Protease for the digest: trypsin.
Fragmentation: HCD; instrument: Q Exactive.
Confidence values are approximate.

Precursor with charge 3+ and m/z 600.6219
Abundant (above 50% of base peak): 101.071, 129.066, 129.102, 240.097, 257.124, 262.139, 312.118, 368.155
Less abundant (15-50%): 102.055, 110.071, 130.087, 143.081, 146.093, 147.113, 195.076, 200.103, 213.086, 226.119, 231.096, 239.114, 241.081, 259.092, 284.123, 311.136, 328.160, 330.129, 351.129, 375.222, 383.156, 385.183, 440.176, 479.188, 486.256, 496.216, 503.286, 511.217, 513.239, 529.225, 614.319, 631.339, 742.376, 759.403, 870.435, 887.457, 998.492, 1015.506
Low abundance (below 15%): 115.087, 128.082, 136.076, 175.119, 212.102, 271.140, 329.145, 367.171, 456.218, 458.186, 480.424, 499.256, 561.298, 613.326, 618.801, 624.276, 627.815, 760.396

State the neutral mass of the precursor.
It is 1798.844 Da, since (m/z − 1.00728) × 3 gives that value.

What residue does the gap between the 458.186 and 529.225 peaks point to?
Observed difference: 71.039. Matching residue: alanine (A). Residue mass: 71.037.

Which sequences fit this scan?
  EEAAGAQQQQQQQLDK, probability 0.99

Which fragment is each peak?
y(1) (147.113), y(2) (262.139), y(3) (375.222), y(4) (503.286), y(5) (631.339), y(6) (759.403), y(7) (887.457), y(8) (1015.506), b(2) (259.092), b(3) (330.129), b(5) (458.186), b(6) (529.225), y(1)-H2O (129.102), y(1)-NH3 (130.087), y(4)-NH3 (486.256), y(5)-H2O (613.326), y(5)-NH3 (614.319), y(6)-NH3 (742.376), y(7)-NH3 (870.435), y(8)-NH3 (998.492), y(8)-H2O 2+ (499.256), b(2)-H2O (241.081), b(3)-H2O (312.118), b(4)-H2O (383.156), b(5)-H2O (440.176), b(6)-H2O (511.217), a(1) (102.055), a(2) (231.096), internal AA-CO (115.087), internal AG (129.066), internal AA (143.081), internal AQ (200.103), internal QQ (257.124), internal AAGA (271.140), internal AQQ (328.160), internal EAAG (329.145), internal QQQ (385.183), internal AQQQ (456.218), internal QQQQ (513.239), imm Q (101.071)

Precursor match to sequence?
The computed m/z is 600.6221; the error is therefore -0.4 ppm.

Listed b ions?
b2, b3, b5 and b6.